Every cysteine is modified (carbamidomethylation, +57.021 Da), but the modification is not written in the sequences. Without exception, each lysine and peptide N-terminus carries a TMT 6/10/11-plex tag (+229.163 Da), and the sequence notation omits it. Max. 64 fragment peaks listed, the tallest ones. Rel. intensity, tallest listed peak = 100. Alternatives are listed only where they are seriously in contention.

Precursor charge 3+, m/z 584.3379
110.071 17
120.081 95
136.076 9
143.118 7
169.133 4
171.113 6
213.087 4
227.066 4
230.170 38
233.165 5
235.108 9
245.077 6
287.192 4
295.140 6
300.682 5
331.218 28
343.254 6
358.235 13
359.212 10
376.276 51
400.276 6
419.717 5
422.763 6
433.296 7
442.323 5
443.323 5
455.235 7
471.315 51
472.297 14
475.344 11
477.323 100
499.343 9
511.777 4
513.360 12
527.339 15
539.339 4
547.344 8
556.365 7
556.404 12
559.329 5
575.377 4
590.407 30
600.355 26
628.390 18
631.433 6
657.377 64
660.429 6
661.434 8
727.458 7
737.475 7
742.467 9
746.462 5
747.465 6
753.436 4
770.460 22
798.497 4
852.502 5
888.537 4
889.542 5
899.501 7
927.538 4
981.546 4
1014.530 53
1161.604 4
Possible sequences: {"ELQGLEDFITK": "99%"}
Modified residues: only the fixed ones
Formula: C74[13C]8H133N15[15N]2O24
Calculated mass: 1749.9918 Da
Precursor error: +0.0 ppm
Backbone bonds with an ion: 10 of 10
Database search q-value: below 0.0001
Observed mass: 1749.992 Da
Residues whose order the peaks leave open: none
Peak annotations:
| m/z | ion |
|---|---|
| 120.081 | immonium F |
| 143.118 | int(GL-CO) |
| 171.113 | int(GL) |
| 227.066 | int(ED-H2O) |
| 230.170 | tag ion |
| 245.077 | int(ED) |
| 287.192 | y(3)-NH3++ |
| 331.218 | a(1)+ |
| 359.212 | b(1)+ |
| 376.276 | y(1)+ |
| 472.297 | b(2)+ |
| 477.323 | y(2)+ |
| 590.407 | y(3)+ |
| 600.355 | b(3)+ |
| 657.377 | b(4)+ |
| 737.475 | y(4)+ |
| 742.467 | a(5)+ |
| 753.436 | b(5)-NH3+ |
| 770.460 | b(5)+ |
| 852.502 | y(5)+ |
| 899.501 | b(6)+ |
| 981.546 | y(6)+ |
| 1014.530 | b(7)+ |
| 1161.604 | b(8)+ |

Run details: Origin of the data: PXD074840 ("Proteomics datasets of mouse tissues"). Source organism: Mus musculus. Conditions of this sample: strain: C57BL/6N; sex: male and female mixed in TMT set. The digestion used trypsin. The peptide ions were fragmented by HCD; the mass spectrometer was Orbitrap Exploris 240.